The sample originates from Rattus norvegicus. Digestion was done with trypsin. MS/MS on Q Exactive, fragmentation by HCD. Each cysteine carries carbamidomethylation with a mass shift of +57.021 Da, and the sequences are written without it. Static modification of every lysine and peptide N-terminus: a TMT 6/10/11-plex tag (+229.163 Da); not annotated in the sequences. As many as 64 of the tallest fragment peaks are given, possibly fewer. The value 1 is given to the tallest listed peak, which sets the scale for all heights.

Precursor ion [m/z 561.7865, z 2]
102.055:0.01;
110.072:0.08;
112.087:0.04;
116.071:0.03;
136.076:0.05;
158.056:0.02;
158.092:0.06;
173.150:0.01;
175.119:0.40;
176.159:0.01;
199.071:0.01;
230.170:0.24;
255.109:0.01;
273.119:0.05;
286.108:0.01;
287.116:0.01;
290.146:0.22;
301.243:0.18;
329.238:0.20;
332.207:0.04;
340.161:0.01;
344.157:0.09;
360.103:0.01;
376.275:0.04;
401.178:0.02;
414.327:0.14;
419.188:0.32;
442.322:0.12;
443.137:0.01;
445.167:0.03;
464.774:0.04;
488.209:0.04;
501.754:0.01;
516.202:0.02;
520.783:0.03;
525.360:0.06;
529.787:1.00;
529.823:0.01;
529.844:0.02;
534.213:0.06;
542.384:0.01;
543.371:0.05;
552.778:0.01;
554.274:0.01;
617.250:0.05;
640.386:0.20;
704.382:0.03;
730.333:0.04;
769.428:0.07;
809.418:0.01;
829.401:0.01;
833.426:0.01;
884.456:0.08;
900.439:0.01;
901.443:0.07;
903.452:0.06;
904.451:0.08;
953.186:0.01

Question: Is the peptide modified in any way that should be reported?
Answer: Yes, namely oxidation on M3 and deamidation on N4.

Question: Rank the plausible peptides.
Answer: VIM(ox)N(deam)EDR (99%)

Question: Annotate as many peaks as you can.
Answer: 102.055 (Imm-E), 112.087 (Imm-R-NH3), 158.092 (y1-NH3), 175.119 (y1), 230.170 (tag ion), 273.119 (y2-NH3), 290.146 (y2), 301.243 (a1), 329.238 (b1), 360.103 (internal N(deam)ED), 401.178 (y3-H2O), 414.327 (a2), 419.188 (y3), 442.322 (b2), 516.202 (y4-H2O), 525.360 (b3-CH4SO), 529.787 (parent-CH4SO²⁺), 534.213 (y4), 552.778 (parent-H2O²⁺), 617.250 (y5-CH4SO), 640.386 (b4-CH4SO), 704.382 (b4), 730.333 (y6-CH4SO), 769.428 (b5-CH4SO), 833.426 (b5), 884.456 (b6-CH4SO)

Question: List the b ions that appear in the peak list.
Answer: b1, b2, b4 and b5.

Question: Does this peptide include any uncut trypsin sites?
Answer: Missed sites: 0.

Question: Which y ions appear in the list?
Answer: y1, y2, y3 and y4.